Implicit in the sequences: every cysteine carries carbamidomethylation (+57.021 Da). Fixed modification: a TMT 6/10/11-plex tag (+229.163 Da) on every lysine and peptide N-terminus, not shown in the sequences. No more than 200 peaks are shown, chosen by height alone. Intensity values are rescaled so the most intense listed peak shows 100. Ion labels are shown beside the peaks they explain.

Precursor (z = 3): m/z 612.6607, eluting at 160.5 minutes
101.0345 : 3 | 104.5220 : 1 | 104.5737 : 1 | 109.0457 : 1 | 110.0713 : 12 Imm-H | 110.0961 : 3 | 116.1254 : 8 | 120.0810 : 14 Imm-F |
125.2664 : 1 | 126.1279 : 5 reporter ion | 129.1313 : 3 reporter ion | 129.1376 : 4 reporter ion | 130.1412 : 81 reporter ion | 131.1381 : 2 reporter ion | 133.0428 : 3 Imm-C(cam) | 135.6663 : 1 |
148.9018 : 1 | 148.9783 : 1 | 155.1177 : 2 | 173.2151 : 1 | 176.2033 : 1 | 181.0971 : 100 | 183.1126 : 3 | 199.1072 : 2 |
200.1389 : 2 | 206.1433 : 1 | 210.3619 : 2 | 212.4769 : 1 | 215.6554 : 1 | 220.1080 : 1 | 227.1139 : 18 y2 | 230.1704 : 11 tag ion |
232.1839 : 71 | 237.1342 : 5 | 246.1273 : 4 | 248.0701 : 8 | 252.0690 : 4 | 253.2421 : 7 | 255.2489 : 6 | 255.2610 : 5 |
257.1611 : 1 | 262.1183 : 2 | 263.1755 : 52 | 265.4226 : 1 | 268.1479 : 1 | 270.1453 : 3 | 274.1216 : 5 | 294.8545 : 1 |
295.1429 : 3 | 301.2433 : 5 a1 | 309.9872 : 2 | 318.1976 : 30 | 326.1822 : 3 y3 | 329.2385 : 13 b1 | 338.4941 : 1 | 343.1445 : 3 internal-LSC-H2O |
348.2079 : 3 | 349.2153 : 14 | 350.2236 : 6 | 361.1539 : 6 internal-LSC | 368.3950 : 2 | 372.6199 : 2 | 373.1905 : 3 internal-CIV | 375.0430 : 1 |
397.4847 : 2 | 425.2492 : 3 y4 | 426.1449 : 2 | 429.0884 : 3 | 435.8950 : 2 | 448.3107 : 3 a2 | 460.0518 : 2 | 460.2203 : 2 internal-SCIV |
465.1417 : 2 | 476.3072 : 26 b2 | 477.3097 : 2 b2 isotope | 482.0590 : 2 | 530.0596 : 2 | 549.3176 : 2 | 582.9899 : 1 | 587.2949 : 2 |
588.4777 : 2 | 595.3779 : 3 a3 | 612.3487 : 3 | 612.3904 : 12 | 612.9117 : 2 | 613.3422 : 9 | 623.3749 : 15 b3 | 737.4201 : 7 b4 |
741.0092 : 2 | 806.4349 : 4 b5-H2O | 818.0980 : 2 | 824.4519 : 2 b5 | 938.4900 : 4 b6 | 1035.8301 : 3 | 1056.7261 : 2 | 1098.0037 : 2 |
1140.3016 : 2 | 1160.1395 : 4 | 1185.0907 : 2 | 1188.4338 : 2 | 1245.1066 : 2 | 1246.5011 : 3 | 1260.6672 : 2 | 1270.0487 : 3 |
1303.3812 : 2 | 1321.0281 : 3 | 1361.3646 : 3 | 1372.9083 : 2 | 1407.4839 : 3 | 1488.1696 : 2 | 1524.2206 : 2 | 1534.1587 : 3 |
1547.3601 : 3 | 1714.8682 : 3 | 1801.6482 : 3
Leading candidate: VFFNSNLSCIVVHA
Confidence: 0.99
Not ruled out: none found
Chemical formula: C81[13C]4H131N20[15N]O22S
Calculated mass: 1834.9603 Da
Precursor error: -0.0 ppm
Share of listed intensity explained: 34%
Bonds covered: 9 of 13
Protein: Histamine N-methyltransferase (A0A3Q2DCM0)
Position in protein: 278-291
Organism: Cyprinodon variegatus
Precursor neutral mass: 1834.960 Da

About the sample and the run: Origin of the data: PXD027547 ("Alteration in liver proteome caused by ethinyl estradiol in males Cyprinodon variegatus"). Source species: Cyprinodon variegatus. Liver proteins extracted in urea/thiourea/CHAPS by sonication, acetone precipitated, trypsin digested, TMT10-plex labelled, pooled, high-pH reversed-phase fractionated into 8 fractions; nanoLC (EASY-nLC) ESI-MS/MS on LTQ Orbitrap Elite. Recorded for this sample: run type: fraction series; material: liver; sex: male; TMT mix: 5 ethinyl estradiol 100 ng/L pools and 5 solvent control (DMSO) pools; time: 7 days exposure. Proteins were subjected to digestion with trypsin. The experiment used LTQ Orbitrap Elite as its mass spectrometer.